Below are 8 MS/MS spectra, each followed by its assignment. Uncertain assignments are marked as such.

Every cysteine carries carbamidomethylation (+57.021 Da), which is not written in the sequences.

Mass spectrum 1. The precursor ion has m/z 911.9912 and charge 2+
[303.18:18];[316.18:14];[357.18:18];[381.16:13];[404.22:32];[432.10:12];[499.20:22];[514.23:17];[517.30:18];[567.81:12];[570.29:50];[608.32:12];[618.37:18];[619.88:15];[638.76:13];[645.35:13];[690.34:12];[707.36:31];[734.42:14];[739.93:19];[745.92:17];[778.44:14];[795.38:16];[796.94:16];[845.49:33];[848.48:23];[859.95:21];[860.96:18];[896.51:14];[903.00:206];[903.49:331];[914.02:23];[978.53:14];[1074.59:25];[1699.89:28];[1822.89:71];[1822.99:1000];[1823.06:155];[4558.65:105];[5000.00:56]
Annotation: 404.22 y4 | 517.30 y5 +I | 845.49 y8 +INT | 570.29 b5 | 707.36 b6 +H | 978.53 b9 +SAI | 745.92 b14^2+ | 690.34 b6-NH3 | 1074.59 b10-NH3 | 903.00 prec-H2O^2+ | 903.49 prec-NH3^2+ | 1822.99 prec
Assignment: QAEQIHSAIINTIAEGK
Certainty: probable, 90%
Not ruled out: none
Matched intensity: 69% | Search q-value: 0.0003 | Neutral mass: 1821.968 Da | Order not fixed by the main ion series: Q1-I5, S7-I9, I10-T12, E15-K17

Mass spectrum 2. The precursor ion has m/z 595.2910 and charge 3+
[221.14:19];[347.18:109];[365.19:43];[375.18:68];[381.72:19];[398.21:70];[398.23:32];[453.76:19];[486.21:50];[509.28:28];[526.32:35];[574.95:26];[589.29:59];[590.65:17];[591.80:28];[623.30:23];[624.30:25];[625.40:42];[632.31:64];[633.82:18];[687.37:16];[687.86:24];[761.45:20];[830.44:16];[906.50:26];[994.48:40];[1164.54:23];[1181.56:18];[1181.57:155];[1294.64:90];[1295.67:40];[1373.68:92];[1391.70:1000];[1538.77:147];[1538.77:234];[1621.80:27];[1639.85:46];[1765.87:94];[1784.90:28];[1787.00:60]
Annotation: 398.21 y3 +HNK | 381.72 y6^2+ +HVK | 906.50 y8 +GS | 453.76 y8^2+ | 1181.56 y10 +CD | 1294.64 y11 +L | 1391.70 y12 +P | 1538.77 y13 +F | 509.28 y4-NH3 | 1164.54 y10-NH3 | 1373.68 y12-H2O | 1621.80 y14-H2O | 589.29 prec-H2O^3+
Assignment: SGTFPLCDGSHVKHNK
Certainty: probable, 90%
Not ruled out: none
Matched intensity: 54% | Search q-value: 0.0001 | Protein: CDGSH iron-sulfur domain-containing protein NEET (NEET, Q9FLI7) | Neutral mass: 1782.851 Da | Order not fixed by the main ion series: S1-T3, C7-D8, G9-S10, H11-K13, H14-K16

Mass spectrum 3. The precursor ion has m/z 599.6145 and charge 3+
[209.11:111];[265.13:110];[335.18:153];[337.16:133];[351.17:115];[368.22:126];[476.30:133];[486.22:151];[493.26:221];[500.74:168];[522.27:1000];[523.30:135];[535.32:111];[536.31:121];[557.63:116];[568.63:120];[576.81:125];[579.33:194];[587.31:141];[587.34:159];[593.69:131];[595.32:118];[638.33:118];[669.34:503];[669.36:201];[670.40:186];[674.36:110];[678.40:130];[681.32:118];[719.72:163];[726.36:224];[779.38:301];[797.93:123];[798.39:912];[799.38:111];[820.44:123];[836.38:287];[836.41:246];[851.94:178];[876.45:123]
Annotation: 522.27 y4 | 669.34 y5 +F | 335.18 y5^2+ | 798.39 y6 +E | 681.32 y11^2+ | 337.16 b3 +AHQ | 779.38 b7 | 836.38 b8 +G | 500.74 y8-H2O^2+
Assignment: AHQVVEDGYEFFAER
Certainty: probable, 90%
Not ruled out: none
Matched intensity: 44% | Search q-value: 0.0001 | Protein: Serine/threonine-protein phosphatase PP1 isozyme 1 (TOPP1, P30366) | Neutral mass: 1795.822 Da | Order not fixed by the main ion series: A1-Q3, V5-D7, F12-R15

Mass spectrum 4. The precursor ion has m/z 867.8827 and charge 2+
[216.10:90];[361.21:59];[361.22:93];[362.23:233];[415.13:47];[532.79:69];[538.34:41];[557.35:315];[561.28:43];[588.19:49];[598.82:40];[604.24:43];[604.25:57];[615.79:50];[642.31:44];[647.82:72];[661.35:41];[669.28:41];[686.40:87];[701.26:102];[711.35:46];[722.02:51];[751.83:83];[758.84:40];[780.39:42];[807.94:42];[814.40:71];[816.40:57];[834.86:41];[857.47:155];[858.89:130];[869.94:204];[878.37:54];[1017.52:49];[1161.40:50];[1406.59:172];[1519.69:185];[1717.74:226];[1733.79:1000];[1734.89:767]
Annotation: 361.22 y3 +SVR | 557.35 y5 +PV | 686.40 y6 +E | 857.47 y8 +GN | 1406.59 y12 | 1519.69 y13 +I | 216.10 b2 +SQ | 604.24 b5 +ICD | 751.83 y13-NH3^2+ | 701.26 b6-NH3 | 1161.40 b10-NH3 | 858.89 prec-H2O^2+
Assignment: SQICDNCGNEPVSVR
Certainty: probable, 90%
Not ruled out: none
Matched intensity: 30% | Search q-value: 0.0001 | Neutral mass: 1733.751 Da | Order not fixed by the main ion series: S1-Q2, C4-D5, N6-C7, G8-N9, P11-V12, S13-R15

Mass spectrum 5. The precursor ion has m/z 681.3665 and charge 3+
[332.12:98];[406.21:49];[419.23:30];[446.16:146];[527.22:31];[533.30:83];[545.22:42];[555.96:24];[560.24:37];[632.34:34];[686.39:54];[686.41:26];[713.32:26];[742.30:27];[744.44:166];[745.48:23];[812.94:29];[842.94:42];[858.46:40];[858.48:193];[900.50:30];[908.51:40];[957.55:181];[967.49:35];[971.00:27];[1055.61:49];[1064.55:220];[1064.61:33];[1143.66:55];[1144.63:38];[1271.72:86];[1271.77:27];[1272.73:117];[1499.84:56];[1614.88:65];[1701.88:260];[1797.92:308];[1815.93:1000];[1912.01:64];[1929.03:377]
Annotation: 406.21 y4 | 744.44 y7 +PIK | 858.48 y8 +N | 957.55 y9 +V | 1143.66 y11 +SV | 1271.72 y12 +Q | 1499.84 y14 +EV | 1614.88 y15 +D | 1701.88 y16 +S | 1815.93 y17 +N | 1929.03 y18 +I | 842.94 y16-NH3^2+ | 1797.92 y17-H2O | 1912.01 y18-NH3 | 446.16 int NSDE | 1272.73 y12 iso1
Assignment: IINSDEVQSVVNPIKDGSK
Certainty: probable, 90%
Not ruled out: none
Matched intensity: 74% | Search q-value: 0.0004 | Neutral mass: 2041.078 Da | Order not fixed by the main ion series: E6-V7, S9-V10, P13-K15, D16-K19

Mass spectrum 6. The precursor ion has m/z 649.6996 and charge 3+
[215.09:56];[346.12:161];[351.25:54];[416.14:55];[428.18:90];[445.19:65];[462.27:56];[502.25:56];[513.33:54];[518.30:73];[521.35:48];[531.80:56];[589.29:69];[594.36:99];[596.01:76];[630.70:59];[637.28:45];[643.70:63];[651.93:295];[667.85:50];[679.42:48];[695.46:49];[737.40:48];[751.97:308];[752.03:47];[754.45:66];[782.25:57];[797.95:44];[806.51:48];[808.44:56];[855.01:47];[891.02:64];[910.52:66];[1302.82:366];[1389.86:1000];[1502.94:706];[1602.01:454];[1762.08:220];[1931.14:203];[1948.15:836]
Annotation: 1302.82 y12 | 1389.86 y13 +S | 1502.94 y14 +L | 751.97 y14^2+ | 1602.01 y15 +V | 346.12 b3 +ANC | 445.19 b4 +V
Assignment: ANCVLSPIGLPLRPGVQR
Certainty: possible, 60%
Not ruled out: none
Neutral mass: 1946.077 Da

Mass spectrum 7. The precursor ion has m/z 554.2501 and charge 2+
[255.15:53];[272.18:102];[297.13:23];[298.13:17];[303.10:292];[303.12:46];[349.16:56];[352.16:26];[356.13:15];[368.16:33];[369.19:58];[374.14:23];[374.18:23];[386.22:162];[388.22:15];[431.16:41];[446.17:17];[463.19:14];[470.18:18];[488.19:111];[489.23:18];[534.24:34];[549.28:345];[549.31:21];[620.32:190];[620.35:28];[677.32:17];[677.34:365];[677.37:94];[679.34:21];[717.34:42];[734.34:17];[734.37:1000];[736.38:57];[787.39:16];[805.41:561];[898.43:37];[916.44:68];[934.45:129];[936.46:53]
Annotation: 272.18 y2 +PR | 386.22 y3 +N | 549.28 y4 +Y | 620.32 y5 +A | 677.34 y6 +G | 734.37 y7 +G | 805.41 y8 +A | 934.45 y9 +E | 303.10 b2 +[+42.0106]-ME | 374.14 b3 +A | 431.16 b4 +G | 488.19 b5 +G | 255.15 y2-NH3 | 369.19 y3-NH3 | 717.34 y7-NH3 | 916.44 y9-H2O | 356.13 b3-H2O | 470.18 b5-H2O
Assignment: [+42.0106]-MEAGGAYNPR
Certainty: confident, 99%
Not ruled out: none
Matched intensity: 84% | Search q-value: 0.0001 | Neutral mass: 1106.486 Da | Order not fixed by the main ion series: P9-R10

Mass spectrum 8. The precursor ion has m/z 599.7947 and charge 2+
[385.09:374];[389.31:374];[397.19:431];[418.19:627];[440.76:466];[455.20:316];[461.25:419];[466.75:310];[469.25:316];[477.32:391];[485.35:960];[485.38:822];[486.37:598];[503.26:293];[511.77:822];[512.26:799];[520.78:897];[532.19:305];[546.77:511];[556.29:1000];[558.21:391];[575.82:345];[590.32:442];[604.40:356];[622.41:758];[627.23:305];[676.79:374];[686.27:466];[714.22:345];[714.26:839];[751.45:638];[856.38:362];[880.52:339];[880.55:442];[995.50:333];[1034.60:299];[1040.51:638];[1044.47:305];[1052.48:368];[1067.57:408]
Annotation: 485.35 y4 | 622.41 y5 +H | 751.45 y6 +E | 440.76 y7^2+ +E | 1040.51 y8 +C | 556.29 y9^2+ +A | 714.26 b6 | 1052.48 b9 +PKL | 511.77 y8-H2O^2+ | 512.26 y8-NH3^2+
Assignment: SACEEHPKLK
Certainty: confident, 99%
Not ruled out: none
Matched intensity: 37% | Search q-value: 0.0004 | Neutral mass: 1197.575 Da | Order not fixed by the main ion series: P7-L9

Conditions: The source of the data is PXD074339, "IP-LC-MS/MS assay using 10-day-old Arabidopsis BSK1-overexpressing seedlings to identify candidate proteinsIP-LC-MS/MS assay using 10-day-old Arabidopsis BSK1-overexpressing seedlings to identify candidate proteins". The sample was prepared from Arabidopsis thaliana. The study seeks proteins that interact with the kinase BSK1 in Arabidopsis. Seedling proteins extracted in sucrose/Tris buffer, anti-GFP magnetic bead immunoprecipitation, DTT reduction, iodoacetamide alkylation, trypsin digestion; Easy-nLC 1200 coupled to timsTOF Pro LC-MS/MS. The sample: material: seedlings; time: 10 days; extract: anti-GFP immunoprecipitation. Cleavage enzyme: trypsin. Measured on timsTOF Pro (CID).